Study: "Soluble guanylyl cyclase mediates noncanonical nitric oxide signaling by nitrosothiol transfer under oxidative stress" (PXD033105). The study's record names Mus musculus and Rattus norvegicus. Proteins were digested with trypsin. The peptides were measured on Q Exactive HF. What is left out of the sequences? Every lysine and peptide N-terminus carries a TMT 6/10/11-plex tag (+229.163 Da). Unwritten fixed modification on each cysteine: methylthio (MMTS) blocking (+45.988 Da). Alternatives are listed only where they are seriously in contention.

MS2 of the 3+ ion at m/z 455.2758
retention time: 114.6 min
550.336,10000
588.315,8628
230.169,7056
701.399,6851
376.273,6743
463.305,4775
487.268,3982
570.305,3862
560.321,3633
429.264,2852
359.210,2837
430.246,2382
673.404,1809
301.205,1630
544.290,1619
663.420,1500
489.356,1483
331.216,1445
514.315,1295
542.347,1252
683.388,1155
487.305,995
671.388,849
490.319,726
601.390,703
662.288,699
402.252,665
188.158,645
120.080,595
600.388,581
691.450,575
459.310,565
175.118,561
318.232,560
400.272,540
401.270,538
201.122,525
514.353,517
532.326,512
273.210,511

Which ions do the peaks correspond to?
mz,ion
376.273,y1
463.305,y2
550.336,y3
663.420,y4
359.210,b1
430.246,b2
487.268,b3
588.315,b4
701.399,b5
532.326,y3-H2O
570.305,b4-H2O
683.388,b5-H2O
331.216,a1
402.252,a2
560.321,a4
673.404,a5
201.122,LS internal
230.169,intact tag

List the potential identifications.
EAGTLLSSK
Confidence: confident

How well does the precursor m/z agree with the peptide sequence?
Against the calculated m/z of 455.2781, the error is -5.0 ppm.

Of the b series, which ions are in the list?
b1, b2, b3, b4 and b5.

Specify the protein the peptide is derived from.
Ankyrin repeat and MYND domain containing 2 (Ankmy2, A0ABK0LW01, Rattus norvegicus), residues 91 to 99.